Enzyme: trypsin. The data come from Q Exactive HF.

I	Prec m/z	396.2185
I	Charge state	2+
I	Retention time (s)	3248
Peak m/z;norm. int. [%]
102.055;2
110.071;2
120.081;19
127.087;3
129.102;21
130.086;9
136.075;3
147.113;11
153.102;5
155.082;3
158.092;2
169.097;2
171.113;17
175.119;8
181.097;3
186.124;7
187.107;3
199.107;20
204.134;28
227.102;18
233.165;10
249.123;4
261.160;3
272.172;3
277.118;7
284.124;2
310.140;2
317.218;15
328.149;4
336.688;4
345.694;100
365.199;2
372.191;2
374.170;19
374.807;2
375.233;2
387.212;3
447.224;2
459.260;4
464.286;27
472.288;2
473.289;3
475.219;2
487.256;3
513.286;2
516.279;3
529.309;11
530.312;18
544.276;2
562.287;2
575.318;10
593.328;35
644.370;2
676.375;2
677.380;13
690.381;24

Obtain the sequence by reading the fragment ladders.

Precursor (2+) at m/z 396.2185: neutral mass 790.422 Da.

y ladder as read from the C-terminus, with water plus a proton (19.018) as the base:
y1 147.113: +128.095 = K
y2 204.134: +57.021 = G
y3 317.218: +113.084 = L/I
y4 464.286: +147.068 = F
y5 593.328: +129.042 = E
y6 690.381: +97.053 = P
Gap between the last y ion and the whole peptide (MH+): 101.05 = T

b ladder from the N-terminus, baseline proton = 1.007:
b2 199.107: +198.100 = a gap consistent with P + T
b3 328.149: +129.042 = E
b4 475.219: +147.070 = F
Step from the final b ion to the whole peptide (MH+ - H2O): 298.20 = a gap, left open

Sequence matched: TPEFLGK (theoretical mass 790.423 Da). Caveat: nothing in these steps tells L from I.

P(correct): 0.99
What each peak is:
147.113 → y1
204.134 → y2
317.218 → y3
464.286 → y4
593.328 → y5
690.381 → y6
345.694 → y6(2+)
199.107 → b2
328.149 → b3
475.219 → b4
129.102 → y1-H2O
130.086 → y1-NH3
186.124 → y2-H2O
187.107 → y2-NH3
575.318 → y5-H2O
336.688 → y6-H2O(2+)
181.097 → b2-H2O
310.140 → b3-H2O
171.113 → a2
447.224 → a4
387.212 → parent-H2O(2+)
227.102 → int(PE)
249.123 → int(EF-CO)
277.118 → int(EF)
374.170 → int(PEF)
487.256 → int(PEFL)
544.276 → int(PEFLG)
102.055 → imm. E
120.081 → imm. F
Likely also present: IFGPVTR, 2+, precursor 395.23. Ions: y1 175.119, b2 261.160, y3 375.233, y4 472.288, y5 529.309, y6 676.375